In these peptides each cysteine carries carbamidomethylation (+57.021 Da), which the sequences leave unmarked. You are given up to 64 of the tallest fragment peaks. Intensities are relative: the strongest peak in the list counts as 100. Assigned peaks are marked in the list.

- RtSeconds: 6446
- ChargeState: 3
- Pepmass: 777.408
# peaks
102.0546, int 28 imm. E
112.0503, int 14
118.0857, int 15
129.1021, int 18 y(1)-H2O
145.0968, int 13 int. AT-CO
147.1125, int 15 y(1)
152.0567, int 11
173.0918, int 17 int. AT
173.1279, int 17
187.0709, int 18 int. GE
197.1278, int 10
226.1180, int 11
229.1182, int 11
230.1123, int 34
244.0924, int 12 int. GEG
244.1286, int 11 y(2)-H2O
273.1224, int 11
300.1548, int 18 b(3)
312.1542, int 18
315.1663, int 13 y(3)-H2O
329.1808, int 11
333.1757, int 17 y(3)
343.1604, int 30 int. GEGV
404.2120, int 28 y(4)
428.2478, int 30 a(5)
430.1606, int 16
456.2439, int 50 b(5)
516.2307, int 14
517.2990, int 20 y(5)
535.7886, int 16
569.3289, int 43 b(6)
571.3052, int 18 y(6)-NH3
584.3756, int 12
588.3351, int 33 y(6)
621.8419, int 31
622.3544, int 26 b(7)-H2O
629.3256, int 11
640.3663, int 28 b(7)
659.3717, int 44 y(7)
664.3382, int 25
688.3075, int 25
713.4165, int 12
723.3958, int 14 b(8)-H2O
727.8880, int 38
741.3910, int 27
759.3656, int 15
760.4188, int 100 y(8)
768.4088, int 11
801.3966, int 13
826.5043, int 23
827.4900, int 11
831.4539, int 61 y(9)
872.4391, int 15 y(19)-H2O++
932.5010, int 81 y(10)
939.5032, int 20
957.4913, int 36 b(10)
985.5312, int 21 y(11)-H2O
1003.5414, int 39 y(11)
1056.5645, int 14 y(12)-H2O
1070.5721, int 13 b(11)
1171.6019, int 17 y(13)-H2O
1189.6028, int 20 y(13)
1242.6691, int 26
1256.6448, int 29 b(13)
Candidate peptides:
1. IGEGVIATSELADAATATAAIAADK	high, 99%
Modified residues: none
Intensity explained: 66%
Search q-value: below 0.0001
Neutral mass: 2329.202 Da
Residues whose order the peaks leave open: I1-E3, G4-V5, T8-E10, A23-D24

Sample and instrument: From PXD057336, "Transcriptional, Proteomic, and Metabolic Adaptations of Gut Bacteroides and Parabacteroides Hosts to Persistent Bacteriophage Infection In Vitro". The protease used was trypsin. Setup: Orbitrap Exploris 480, HCD.